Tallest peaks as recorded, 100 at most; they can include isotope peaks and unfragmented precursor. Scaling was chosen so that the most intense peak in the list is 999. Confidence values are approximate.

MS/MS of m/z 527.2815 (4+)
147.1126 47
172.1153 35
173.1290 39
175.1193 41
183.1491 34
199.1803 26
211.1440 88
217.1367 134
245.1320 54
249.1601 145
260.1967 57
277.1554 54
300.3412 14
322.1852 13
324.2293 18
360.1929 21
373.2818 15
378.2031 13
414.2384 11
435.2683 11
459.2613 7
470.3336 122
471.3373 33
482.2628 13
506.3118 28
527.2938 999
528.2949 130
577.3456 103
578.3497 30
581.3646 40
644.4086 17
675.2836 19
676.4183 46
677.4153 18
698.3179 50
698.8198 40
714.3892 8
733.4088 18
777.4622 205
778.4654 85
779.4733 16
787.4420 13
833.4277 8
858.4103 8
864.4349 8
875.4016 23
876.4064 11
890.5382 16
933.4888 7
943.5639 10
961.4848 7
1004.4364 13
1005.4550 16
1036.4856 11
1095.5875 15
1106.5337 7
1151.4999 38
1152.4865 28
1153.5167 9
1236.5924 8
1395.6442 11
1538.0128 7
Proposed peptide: MLFESIHHGLDDIQPLIK, 90%
Mods: none | Mass error: -0.5 ppm | Intensity explained: 20% | Precursor neutral mass: 2105.097 Da
Peaks accounted for:
ion	m/z
y1	147.1126
y2	260.1967
y3	373.2818
y4	470.3336
b2	245.1320
b7	858.4103
b12	1395.6442
b12++	698.3179
y5-NH3	581.3646
a2	217.1367
internal PLI	324.2293
y4 13C	471.3373
b12++ 13C	698.8198

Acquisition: Taxon: Mus musculus. The sample: material: nuclear extract; extract: GFP-trap immunoprecipitate. Proteins were cut into peptides with trypsin. The fragmentation method was HCD, and the measurements were made on Q Exactive HF-X.